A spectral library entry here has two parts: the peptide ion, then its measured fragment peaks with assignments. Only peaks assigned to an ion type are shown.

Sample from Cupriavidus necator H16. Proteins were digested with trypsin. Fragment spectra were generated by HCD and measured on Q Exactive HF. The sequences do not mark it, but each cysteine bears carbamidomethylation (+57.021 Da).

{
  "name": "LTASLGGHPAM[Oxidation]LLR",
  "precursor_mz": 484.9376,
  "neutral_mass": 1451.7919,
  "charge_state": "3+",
  "productMz": [110.072,131.082,143.118,145.097,155.081,159.076,167.093,171.113,173.092,173.129,175.119,187.144,195.088,197.129,201.123,215.139,242.113,252.109,260.124,268.166,288.203,326.710,355.198,358.710,365.194,395.240,401.287,427.239,455.749,508.804,540.803,552.320,555.361,575.312,584.319,587.838,610.832,619.364,619.838,638.362,652.414,661.357,670.361,716.412,789.472,846.497,853.473,903.516,910.495,967.515],
  "ab": [40,9,14,13,10,13,5,10,10,14,21,73,7,41,6,41,9,17,9,15,5,5,5,11,8,5,4,14,5,18,24,23,4,4,40,38,9,5,58,12,81,4,25,100,4,5,5,20,6,22],
  "ann": ["imm(H)","internal-AS-CO","internal-LG-CO","internal-TA-CO","internal-TA-H2O","internal-AS","internal-GH-CO","internal-LG","internal-TA","internal-SL-CO","y1","a2","internal-GH","b2-H2O","internal-SL","b2","internal-TAS-H2O","internal-GGH","internal-TAS","b3-H2O","y2","y6-CH4SO²⁺","b4-H2O","y6²⁺","internal-LGGH","y7-CH4SO²⁺","y3","y7²⁺","y8²⁺","y10-CH4SO²⁺","y10²⁺","y11-CH4SO²⁺","y5-CH4SO","y11-H2O²⁺","y11²⁺","y12-CH4SO²⁺","y12-H2O²⁺","y5","y12²⁺","y13-CH4SO²⁺","y6-CH4SO","y13-H2O²⁺","y13²⁺","y6","y7-CH4SO","y8-CH4SO","y7","y9-CH4SO","y8","y9"]
}
P(correct): 99%

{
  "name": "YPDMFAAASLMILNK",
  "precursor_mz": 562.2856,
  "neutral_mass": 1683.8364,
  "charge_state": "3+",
  "productMz": [120.081,129.102,130.086,131.082,136.076,141.066,143.082,147.113,159.076,173.129,183.113,199.181,201.123,212.103,213.087,217.136,227.175,228.134,230.113,243.145,244.129,245.132,247.075,254.150,261.123,261.156,272.160,309.685,332.164,341.219,344.127,350.154,357.213,358.216,366.228,374.240,376.150,403.200,445.247,479.195,487.324,491.196,507.191,618.364,626.266,633.269,654.259,697.302,725.296,731.448,768.339,796.333,818.481,839.374,867.368,871.505,889.517,936.391,942.543,954.404,960.553,1049.476],
  "ab": [24,32,7,3,24,4,3,17,4,30,4,4,14,8,15,35,6,7,8,6,16,31,4,7,3,63,3,4,12,5,17,4,7,11,4,57,10,5,8,4,62,13,9,100,9,20,18,10,40,26,12,35,32,5,11,4,12,23,3,6,3,4],
  "ann": ["imm(F)","y1-H2O","y1-NH3","y2²⁺","imm(Y)","internal-AS-H2O","internal-AA","y1","internal-AS","internal-SL-CO","internal-SL-H2O","internal-IL-CO","internal-SL","internal-AAS-H2O","internal-PD","internal-LM-CO","internal-IL","internal-LN","internal-AAS","y2-H2O","y2-NH3","internal-LM","internal-DM","internal-ASL-H2O","b2","y2","internal-ASL","y5²⁺","internal-SLM","internal-ILN","internal-PDM","internal-MFA","y3-NH3","internal-LMI","y6²⁺","y3","b3","internal-ASLM","internal-SLMI","a4","y4","internal-PDMF","b4","y5","a5","internal-PDMFAA","b5","a6","b6","y6","a7","b7","y7","a8","b8","y8-H2O","y8","b9-H2O","y9-H2O","b9","y9","b10-H2O"]
}
P(correct): 98%